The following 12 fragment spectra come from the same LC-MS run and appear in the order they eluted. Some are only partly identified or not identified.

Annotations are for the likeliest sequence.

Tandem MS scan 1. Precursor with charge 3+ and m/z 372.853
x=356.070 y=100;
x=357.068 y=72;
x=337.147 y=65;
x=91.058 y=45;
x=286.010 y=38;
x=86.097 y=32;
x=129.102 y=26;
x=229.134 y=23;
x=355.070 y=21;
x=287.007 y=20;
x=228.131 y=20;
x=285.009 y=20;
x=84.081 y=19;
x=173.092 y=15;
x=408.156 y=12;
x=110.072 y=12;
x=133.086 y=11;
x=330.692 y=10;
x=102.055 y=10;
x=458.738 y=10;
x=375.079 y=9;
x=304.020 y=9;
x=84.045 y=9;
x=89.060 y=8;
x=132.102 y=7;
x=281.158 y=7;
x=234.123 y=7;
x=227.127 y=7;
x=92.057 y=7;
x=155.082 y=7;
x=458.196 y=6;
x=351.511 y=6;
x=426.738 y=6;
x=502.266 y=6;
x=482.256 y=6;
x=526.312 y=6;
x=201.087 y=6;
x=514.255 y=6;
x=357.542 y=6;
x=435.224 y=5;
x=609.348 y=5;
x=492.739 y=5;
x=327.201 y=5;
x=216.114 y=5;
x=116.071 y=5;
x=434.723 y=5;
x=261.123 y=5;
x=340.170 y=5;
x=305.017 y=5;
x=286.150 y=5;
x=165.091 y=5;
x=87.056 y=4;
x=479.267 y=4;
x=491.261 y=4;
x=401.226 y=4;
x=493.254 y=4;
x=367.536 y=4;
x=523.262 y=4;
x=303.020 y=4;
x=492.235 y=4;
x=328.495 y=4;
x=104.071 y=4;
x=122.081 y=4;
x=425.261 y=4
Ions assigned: 132.10 -> y1, 425.26 -> y3, 526.31 -> y4, 401.23 -> y6++, 458.74 -> y7++, 523.26 -> y8++, 201.09 -> b2, 609.35 -> y5-CH4SO, 426.74 -> y7-CH4SO++, 491.26 -> y8-CH4SO++, 514.26 -> y8-H2O++, 173.09 -> a2, 84.05 -> immonium E-H2O, 84.08 -> immonium K-NH3, 86.10 -> immonium L/I, 102.06 -> immonium E, 110.07 -> immonium H
Interpretation: AEDKM(+15.99)THRI
Match probability: 75%
Lower-ranked matches: none found

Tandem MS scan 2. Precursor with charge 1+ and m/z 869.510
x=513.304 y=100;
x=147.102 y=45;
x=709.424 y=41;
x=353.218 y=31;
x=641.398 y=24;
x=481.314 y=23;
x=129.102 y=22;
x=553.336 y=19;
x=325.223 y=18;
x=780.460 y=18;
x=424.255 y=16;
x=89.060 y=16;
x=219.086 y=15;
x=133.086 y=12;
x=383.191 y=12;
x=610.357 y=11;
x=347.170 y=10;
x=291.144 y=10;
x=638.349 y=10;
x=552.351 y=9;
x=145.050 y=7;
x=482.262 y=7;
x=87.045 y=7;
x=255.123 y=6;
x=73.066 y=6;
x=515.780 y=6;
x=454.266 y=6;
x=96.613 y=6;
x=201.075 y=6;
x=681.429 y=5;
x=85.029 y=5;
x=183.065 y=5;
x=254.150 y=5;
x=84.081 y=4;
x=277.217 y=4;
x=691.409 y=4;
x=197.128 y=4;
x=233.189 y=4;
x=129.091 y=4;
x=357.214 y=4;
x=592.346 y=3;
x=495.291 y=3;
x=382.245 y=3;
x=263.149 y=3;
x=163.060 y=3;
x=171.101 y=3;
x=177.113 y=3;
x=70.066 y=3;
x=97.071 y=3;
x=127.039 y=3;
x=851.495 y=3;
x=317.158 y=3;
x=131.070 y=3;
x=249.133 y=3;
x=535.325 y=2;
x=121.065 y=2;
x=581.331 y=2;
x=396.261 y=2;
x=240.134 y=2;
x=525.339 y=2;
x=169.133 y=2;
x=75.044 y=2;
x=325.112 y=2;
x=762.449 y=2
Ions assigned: 513.30 -> y6, 641.40 -> y7, 357.21 -> b3, 454.27 -> b4, 553.34 -> b5, 610.36 -> b6, 709.42 -> b7, 780.46 -> b8, 535.33 -> b5-H2O, 592.35 -> b6-H2O, 691.41 -> b7-H2O, 762.45 -> b8-H2O, 525.34 -> a5, 681.43 -> a7, 851.50 -> p-H2O, 254.15 -> internal PVG, 325.22 -> internal KPV, 353.22 -> internal PVGV, 382.25 -> internal KPVG, 424.26 -> internal PVGVA, 70.07 -> immonium P, 84.08 -> immonium K-NH3
Interpretation: VEKPVGVAA
Match probability: 99%
Lower-ranked matches: none found
Calculated monoisotopic mass: 868.5018 Da
Bond coverage: 7 of 8
Residues the ladder does not order: V1-E2

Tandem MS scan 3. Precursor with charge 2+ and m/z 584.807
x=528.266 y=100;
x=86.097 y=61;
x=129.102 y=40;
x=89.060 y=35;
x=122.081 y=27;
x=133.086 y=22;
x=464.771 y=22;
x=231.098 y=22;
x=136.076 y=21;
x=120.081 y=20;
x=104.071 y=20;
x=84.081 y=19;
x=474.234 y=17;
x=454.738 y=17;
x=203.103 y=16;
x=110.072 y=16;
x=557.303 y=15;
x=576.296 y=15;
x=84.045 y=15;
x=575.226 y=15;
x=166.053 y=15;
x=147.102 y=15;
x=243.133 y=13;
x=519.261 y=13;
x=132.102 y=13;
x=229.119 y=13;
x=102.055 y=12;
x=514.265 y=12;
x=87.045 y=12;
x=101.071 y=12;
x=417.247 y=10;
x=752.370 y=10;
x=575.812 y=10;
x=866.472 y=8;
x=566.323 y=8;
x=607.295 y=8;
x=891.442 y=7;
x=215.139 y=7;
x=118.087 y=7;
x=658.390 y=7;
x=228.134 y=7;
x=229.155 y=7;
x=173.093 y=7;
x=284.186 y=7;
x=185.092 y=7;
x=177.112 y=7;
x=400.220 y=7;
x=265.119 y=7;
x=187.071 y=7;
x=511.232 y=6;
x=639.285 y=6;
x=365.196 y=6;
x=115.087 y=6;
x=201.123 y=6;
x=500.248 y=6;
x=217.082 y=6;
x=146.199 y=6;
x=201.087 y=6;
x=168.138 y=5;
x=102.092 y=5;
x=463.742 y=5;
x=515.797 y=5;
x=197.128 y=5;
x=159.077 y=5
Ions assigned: 132.10 -> y1, 417.25 -> y3, 658.39 -> y5, 464.77 -> y7++, 511.23 -> b4, 639.29 -> b5, 752.37 -> b6, 454.74 -> b7++, 519.26 -> b8++, 243.13 -> y2-H2O, 400.22 -> y3-NH3, 891.44 -> b7-NH3, 84.05 -> a1, 576.30 -> p-NH3++, 86.10 -> immonium L/I, 101.07 -> immonium Q, 102.06 -> immonium E
Interpretation: (-17.03)-QENRQIREL
Match probability: 90%
Lower-ranked matches: none found
Calculated monoisotopic mass: 1167.5996 Da
Bond coverage: 6 of 8
Residues the ladder does not order: Q1-E2, N3-R4

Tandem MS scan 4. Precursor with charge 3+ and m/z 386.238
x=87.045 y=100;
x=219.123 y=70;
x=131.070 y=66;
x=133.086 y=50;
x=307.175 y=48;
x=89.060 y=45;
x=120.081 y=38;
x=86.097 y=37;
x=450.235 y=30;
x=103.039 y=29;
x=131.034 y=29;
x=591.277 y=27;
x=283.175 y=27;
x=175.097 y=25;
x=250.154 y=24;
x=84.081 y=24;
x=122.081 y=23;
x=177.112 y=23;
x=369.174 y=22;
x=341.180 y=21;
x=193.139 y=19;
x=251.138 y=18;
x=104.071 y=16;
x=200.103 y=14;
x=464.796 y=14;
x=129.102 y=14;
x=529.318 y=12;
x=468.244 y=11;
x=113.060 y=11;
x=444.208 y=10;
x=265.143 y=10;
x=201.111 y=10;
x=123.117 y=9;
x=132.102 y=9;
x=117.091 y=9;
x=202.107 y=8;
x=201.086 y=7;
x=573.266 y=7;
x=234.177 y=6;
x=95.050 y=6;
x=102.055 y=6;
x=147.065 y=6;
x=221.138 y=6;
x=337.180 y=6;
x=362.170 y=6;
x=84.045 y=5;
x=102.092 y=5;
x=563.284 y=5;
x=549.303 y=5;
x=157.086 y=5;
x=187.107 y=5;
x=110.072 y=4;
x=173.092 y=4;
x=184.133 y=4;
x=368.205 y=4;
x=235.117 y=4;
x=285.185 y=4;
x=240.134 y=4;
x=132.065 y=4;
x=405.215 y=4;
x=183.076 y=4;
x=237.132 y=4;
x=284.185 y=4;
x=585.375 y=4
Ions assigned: no ion series assigned
Interpretation: none found

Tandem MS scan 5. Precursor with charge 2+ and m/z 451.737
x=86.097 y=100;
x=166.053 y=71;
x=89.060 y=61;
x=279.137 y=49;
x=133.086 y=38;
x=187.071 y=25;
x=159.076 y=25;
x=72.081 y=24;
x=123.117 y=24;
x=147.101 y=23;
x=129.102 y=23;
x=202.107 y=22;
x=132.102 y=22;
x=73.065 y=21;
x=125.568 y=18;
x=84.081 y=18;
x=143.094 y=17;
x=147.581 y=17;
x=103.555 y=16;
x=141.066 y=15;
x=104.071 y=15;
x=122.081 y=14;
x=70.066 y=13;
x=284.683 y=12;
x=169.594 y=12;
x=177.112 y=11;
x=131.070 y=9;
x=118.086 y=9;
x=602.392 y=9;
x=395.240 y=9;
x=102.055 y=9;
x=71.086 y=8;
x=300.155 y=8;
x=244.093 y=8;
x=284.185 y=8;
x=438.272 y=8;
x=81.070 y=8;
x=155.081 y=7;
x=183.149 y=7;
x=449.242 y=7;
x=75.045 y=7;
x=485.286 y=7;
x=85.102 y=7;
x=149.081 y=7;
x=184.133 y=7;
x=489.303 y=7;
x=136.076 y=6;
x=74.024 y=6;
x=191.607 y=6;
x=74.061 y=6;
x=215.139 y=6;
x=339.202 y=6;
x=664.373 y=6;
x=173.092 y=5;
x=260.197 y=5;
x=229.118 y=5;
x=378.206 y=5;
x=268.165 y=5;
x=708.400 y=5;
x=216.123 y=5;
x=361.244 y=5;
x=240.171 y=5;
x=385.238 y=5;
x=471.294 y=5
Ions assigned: 166.05 -> y1, 279.14 -> y2, 378.21 -> y3, 449.24 -> y4, 187.07 -> b2, 244.09 -> b3, 215.14 -> y2-CH4SO, 159.08 -> a2, 268.17 -> internal GPI, 339.20 -> internal GPIA, 70.07 -> immonium P, 72.08 -> immonium V, 86.10 -> immonium L/I, 102.06 -> immonium E
Interpretation: GEGPIAVIM(+15.99)
Match probability: 99%
Lower-ranked matches: none found
Calculated monoisotopic mass: 901.4579 Da
Bond coverage: 6 of 8
Residues the ladder does not order: G1-E2, P4-I5

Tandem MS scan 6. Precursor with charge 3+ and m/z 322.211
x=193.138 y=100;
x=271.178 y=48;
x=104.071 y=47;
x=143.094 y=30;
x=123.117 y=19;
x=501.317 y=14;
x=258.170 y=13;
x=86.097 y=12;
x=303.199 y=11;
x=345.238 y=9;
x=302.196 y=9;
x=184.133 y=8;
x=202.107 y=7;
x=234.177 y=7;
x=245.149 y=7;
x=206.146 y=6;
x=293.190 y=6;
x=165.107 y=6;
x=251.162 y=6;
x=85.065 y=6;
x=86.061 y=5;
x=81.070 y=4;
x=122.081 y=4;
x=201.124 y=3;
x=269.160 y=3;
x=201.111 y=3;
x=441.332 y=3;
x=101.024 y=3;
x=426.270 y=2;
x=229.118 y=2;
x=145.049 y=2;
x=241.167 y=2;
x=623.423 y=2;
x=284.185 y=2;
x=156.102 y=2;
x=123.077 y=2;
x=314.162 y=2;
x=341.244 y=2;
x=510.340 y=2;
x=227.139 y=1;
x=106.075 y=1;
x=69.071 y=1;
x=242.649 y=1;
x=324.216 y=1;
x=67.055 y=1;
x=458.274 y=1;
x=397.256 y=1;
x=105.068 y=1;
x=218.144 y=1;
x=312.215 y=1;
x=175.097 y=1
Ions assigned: 269.16 -> y2, 397.26 -> y3, 510.34 -> y4, 623.42 -> y5, 312.22 -> y5++, 426.27 -> y7++, 229.12 -> b2, 201.12 -> a2, 86.10 -> immonium L/I
Interpretation: LDILIKHL
Match probability: 35%
Lower-ranked matches: IDLLIKHL (35%); LDLLLKLH (20%)

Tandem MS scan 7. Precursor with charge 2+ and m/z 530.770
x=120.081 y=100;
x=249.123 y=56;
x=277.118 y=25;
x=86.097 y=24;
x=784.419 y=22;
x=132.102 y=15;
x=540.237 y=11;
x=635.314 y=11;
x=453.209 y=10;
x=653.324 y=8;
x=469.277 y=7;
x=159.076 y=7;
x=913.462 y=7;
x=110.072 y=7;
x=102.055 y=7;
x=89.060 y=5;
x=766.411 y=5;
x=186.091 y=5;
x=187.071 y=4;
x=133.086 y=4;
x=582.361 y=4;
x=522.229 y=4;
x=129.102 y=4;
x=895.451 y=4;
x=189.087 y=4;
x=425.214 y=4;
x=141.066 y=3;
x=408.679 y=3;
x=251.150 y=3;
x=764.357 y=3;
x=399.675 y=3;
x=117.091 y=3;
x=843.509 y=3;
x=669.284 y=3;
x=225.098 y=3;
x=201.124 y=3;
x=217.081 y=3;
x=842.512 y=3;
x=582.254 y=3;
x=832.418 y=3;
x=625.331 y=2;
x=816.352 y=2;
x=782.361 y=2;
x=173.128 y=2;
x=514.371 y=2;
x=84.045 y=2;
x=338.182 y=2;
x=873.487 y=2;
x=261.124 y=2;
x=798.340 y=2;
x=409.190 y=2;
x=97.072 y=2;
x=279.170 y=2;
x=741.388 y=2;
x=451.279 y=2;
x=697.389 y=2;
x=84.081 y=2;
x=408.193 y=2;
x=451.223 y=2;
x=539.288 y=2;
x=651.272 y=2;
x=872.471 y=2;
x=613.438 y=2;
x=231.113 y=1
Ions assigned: 132.10 -> y1, 469.28 -> y4, 582.36 -> y5, 697.39 -> y6, 784.42 -> y7, 913.46 -> y8, 277.12 -> b2, 816.35 -> b7, 408.68 -> b7++, 766.41 -> y7-H2O, 895.45 -> y8-H2O, 798.34 -> b7-H2O, 399.68 -> b7-H2O++, 249.12 -> a2, 173.13 -> internal SL-CO, 189.09 -> internal ES-CO, 201.12 -> internal SL, 217.08 -> internal ES, 225.10 -> internal HS, 251.15 -> internal LH, 338.18 -> internal LHS, 453.21 -> internal SDLH, 84.05 -> immonium E-H2O, 86.10 -> immonium L/I, 102.06 -> immonium E, 110.07 -> immonium H, 120.08 -> immonium F
Interpretation: FESDLHSLL
Match probability: 99%
Lower-ranked matches: none found
Calculated monoisotopic mass: 1059.5237 Da
Bond coverage: 7 of 8
Residues the ladder does not order: H6-S7

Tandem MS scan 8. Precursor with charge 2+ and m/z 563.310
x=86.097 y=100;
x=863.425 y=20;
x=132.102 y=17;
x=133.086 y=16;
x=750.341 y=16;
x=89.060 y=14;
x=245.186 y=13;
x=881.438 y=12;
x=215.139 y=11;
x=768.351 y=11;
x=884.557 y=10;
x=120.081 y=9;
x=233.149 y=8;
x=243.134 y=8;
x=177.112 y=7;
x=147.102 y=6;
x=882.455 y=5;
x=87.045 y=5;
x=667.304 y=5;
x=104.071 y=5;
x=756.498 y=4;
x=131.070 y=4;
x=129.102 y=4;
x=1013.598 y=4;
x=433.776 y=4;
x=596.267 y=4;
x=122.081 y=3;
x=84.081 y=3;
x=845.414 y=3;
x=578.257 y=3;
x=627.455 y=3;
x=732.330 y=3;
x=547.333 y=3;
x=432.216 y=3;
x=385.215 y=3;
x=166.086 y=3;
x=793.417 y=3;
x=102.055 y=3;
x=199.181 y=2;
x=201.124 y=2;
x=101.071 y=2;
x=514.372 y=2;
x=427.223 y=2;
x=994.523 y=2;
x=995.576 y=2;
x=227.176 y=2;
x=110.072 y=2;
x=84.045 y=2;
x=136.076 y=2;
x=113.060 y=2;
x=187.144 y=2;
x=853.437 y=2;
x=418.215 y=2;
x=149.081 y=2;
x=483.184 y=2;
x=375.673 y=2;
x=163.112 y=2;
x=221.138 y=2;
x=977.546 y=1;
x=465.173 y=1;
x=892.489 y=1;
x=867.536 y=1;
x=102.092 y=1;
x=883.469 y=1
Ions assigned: 132.10 -> y1, 245.19 -> y2, 867.54 -> y8, 483.18 -> b4, 596.27 -> b5, 667.30 -> b6, 768.35 -> b7, 881.44 -> b8, 994.52 -> b9, 227.18 -> y2-H2O, 465.17 -> b4-H2O, 578.26 -> b5-H2O, 750.34 -> b7-H2O, 375.67 -> b7-H2O++, 863.43 -> b8-H2O, 432.22 -> b8-H2O++, 102.06 -> a1, 853.44 -> a8, 187.14 -> internal TL-CO, 201.12 -> internal SI, 215.14 -> internal TL, 84.05 -> immonium E-H2O, 86.10 -> immonium L/I, 110.07 -> immonium H
Interpretation: EEHSIATLLL
Match probability: 99%
Lower-ranked matches: none found
Calculated monoisotopic mass: 1124.6077 Da
Bond coverage: 7 of 9
Residues the ladder does not order: H3-S4
Probable co-eluting peptide: IEQEIRILL (2+, m/z 563.85): 243.13 -> b2, 514.37 -> y4, 627.46 -> y5, 756.50 -> y6, 884.56 -> y7, 1013.60 -> y8

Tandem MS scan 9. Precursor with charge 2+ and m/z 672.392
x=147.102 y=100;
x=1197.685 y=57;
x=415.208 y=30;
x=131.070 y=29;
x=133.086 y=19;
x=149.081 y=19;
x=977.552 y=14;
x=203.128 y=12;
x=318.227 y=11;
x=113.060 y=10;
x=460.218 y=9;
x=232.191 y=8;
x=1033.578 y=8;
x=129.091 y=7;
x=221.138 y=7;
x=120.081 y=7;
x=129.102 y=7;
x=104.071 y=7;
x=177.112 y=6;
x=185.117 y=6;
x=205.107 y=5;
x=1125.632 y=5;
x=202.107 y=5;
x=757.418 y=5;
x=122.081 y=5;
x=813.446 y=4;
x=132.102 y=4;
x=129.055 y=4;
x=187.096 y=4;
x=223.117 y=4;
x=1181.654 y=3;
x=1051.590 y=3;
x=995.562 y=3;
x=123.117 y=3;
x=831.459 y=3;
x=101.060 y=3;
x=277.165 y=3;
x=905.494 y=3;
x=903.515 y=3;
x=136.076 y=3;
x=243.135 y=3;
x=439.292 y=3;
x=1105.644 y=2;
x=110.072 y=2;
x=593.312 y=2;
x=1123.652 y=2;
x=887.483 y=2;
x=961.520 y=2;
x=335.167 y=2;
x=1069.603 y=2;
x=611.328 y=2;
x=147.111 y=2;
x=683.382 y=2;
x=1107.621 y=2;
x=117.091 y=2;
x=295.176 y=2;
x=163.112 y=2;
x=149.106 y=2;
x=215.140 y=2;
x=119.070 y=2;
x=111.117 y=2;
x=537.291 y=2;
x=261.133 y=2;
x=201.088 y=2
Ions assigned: no ion series assigned
Interpretation: none found

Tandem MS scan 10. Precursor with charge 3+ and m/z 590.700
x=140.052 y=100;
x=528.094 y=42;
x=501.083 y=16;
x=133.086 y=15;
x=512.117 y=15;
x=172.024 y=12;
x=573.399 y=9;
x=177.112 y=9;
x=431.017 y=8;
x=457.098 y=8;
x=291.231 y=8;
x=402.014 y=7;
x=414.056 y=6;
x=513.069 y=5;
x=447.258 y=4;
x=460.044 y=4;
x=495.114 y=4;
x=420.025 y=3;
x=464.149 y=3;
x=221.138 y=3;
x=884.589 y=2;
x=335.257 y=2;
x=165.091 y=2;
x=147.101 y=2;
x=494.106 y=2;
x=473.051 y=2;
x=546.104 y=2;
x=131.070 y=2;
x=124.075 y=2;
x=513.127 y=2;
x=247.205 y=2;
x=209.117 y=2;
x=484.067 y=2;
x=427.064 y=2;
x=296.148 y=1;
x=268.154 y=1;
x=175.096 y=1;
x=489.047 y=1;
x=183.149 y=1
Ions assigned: no ion series assigned
Interpretation: none found

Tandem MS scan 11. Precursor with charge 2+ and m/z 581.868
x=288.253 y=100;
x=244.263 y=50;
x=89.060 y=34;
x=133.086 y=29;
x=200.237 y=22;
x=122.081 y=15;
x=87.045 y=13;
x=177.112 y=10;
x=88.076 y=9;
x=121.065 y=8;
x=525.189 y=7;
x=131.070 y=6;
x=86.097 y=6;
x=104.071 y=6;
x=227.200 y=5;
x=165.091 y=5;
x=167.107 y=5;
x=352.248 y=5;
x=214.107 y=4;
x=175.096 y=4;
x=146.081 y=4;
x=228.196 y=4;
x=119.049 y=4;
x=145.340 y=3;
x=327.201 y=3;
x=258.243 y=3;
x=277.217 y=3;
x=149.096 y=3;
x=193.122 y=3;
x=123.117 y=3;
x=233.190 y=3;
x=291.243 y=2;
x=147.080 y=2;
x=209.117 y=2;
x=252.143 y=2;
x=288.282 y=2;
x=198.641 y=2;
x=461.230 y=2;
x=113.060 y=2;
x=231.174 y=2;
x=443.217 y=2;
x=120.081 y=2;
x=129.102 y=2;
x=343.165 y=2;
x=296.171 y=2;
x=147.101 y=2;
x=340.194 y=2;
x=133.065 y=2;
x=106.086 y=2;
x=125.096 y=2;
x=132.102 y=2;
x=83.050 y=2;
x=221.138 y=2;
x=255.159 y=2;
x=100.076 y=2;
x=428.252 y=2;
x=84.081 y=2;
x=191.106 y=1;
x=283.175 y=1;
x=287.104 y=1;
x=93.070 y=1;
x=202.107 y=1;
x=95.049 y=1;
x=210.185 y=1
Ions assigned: no ion series assigned
Interpretation: no confident match

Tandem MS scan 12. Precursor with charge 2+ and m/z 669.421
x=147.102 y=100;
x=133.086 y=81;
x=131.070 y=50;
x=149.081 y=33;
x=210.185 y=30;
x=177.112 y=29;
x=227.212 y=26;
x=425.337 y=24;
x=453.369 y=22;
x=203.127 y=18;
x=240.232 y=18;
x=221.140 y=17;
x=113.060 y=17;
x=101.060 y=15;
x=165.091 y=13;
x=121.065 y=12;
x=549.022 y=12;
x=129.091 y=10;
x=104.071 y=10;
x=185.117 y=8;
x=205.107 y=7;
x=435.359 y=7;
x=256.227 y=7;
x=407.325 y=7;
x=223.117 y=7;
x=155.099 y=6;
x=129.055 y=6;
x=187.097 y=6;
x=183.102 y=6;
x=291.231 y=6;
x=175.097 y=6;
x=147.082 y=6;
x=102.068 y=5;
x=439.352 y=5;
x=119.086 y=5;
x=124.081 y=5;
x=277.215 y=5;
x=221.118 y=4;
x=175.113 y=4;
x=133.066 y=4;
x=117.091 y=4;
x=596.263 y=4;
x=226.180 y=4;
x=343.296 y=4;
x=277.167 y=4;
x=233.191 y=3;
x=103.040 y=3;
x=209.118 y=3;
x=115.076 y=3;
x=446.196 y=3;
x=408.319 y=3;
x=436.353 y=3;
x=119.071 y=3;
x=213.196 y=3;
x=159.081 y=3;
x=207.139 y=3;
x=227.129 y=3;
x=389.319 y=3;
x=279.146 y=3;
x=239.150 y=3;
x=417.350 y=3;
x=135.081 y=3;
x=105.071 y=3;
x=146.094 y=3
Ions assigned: no ion series assigned
Interpretation: unknown

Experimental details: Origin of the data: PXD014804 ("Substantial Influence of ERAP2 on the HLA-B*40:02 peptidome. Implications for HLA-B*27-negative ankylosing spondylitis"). The biological material was derived from Homo sapiens. Recorded for this sample: strain: HMy2.C1R transfected with HLA-B*40:02; material: B lymphoblastoid cells; extract: HLA class I-bound peptides (W6/32 immunoaffinity, acid elution). Undigested sample; no protease applied. For these measurements the instrument was Q Exactive and fragmentation was done by HCD.